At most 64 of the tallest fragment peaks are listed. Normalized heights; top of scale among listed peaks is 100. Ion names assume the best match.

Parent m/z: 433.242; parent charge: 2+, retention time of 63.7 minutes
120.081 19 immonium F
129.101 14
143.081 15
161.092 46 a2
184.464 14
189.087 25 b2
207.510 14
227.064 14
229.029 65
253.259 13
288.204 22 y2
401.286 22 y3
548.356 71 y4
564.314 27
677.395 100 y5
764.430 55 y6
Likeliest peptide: TSEFLRI
Posterior probability: 90%
Also possible: TSEFLLR (confidence 5%)
PTMs: none; Elemental formula: C39H64N10O12; Backbone bonds with an ion: 5 of 6; Taxon: Homo sapiens; Specificity: one end was not made by the enzyme; Order not shown by the fragments: R6-I7

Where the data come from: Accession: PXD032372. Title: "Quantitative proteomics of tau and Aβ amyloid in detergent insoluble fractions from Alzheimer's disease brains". Sample source (organism): Homo sapiens. Sarkosyl-insoluble pellets from frontal cortex of Alzheimer's disease brains were analysed by quantitative proteomics to measure amyloid-beta and tau peptides and their modifications. All runs are from AD brains; there is no control group. Recorded for this sample: material: frontal cortex; clinical group: Alzheimer's disease. Cleaved with Lys-N. Fragmentation: HCD; instrument: Orbitrap Eclipse.